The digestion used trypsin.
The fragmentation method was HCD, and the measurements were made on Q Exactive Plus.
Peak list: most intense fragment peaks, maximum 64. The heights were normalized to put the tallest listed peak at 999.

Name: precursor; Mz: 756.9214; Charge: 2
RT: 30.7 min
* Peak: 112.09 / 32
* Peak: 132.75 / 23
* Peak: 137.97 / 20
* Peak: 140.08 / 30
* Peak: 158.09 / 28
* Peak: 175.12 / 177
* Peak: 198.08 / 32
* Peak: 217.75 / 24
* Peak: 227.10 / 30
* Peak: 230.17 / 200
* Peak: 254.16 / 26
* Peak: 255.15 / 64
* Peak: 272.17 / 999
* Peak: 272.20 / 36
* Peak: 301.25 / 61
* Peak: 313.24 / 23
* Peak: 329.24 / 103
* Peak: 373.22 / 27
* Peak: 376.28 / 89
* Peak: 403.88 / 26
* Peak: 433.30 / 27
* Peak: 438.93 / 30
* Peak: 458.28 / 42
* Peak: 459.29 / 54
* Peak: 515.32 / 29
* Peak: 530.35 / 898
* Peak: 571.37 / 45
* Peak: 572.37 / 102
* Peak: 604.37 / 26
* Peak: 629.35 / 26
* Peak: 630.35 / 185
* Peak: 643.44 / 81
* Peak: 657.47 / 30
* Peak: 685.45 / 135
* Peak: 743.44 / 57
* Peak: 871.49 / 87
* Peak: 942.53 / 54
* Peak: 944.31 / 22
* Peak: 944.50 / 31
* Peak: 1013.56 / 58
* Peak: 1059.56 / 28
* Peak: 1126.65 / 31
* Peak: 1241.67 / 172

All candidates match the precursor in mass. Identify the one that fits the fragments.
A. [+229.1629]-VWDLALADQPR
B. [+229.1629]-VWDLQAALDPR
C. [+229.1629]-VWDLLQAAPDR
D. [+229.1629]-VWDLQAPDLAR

Which one? B, [+229.1629]-VWDLQAALDPR. How many b and y ions match? 7 for A, 11 for B, 6 for C and 7 for D.

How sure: confident, 99%
Annotation:
m/z 112.09: imm(R-NH3)
m/z 158.09: y1-NH3
m/z 175.12: y1
m/z 230.17: intact tag
m/z 254.16: y2-H2O
m/z 255.15: y2-NH3
m/z 272.17: y2
m/z 301.25: a1
m/z 329.24: b1
m/z 515.32: b2
m/z 630.35: b3
m/z 743.44: b4
m/z 871.49: b5
m/z 942.53: b6
m/z 1013.56: b7
m/z 1126.65: b8
m/z 1241.67: b9